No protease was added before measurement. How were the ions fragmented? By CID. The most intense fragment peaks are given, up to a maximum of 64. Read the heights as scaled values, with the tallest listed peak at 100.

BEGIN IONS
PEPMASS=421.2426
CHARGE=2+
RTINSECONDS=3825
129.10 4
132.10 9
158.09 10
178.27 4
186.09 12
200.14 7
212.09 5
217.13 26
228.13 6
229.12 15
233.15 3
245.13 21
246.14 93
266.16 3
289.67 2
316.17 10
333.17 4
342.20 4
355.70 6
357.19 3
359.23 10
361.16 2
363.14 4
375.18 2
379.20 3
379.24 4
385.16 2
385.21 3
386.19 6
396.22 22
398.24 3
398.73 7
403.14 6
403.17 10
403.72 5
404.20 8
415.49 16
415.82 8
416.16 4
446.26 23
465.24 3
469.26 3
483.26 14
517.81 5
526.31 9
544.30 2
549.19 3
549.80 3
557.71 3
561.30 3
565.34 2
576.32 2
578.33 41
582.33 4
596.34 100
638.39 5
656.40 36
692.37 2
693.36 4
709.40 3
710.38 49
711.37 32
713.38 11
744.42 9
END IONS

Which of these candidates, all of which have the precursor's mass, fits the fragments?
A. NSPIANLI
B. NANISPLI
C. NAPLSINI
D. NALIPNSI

It's C: NAPLSINI. b and y ions with a match: 4 for A, 4 for B, 10 for C and 4 for D.

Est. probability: 0.99
Peaks accounted for:
  132.10 y1
  246.14 y2
  359.23 y3
  446.26 y4
  656.40 y6
  186.09 b2
  396.22 b4
  483.26 b5
  596.34 b6
  710.38 b7
  228.13 y2-H2O
  229.12 y2-NH3
  342.20 y3-NH3
  638.39 y6-H2O
  379.20 b4-NH3
  465.24 b5-H2O
  578.33 b6-H2O
  692.37 b7-H2O
  693.36 b7-NH3
  158.09 a2